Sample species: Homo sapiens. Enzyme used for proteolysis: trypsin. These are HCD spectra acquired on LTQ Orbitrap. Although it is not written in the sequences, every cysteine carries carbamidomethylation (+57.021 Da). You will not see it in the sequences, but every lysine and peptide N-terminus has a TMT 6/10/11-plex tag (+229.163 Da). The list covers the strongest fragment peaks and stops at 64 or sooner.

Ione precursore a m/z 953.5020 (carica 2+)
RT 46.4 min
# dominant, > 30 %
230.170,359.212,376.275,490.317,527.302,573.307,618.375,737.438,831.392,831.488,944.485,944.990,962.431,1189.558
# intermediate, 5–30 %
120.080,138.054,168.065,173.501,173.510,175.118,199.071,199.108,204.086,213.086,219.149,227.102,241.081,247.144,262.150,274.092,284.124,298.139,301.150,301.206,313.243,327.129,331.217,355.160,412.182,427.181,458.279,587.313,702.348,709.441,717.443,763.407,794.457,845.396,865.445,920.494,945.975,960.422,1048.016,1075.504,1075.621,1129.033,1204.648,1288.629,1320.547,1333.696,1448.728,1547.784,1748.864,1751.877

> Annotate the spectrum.
y1 at 376.275; y2 at 490.317; y3 at 618.375; y4 at 717.443; y5 at 831.488; y8 at 1204.648; y9 at 1333.696; y10 at 1448.728; y11 at 1547.784; b1 at 359.212; b2 at 458.279; b3 at 573.307; b4 at 702.348; b5 at 831.392; b6 at 962.431; b8 at 1189.558; b9 at 1288.629; a1 at 331.217; prec-NH3^2 at 944.990; whole tag at 230.170

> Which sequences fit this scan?
EVDEQ[+0.9840]MLNVQNK (0.99)

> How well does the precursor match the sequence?
The m/z should be 953.5032 in theory, so the error is -1.3 ppm.

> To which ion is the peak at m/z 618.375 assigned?
Ion y3 is the peak at m/z 618.375: the last 3 residues (QNK), charge 1+.

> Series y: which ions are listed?
y1, y2, y3, y4, y5, y8, y9, y10 and y11.

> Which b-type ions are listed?
b1, b2, b3, b4, b5, b6, b8 and b9.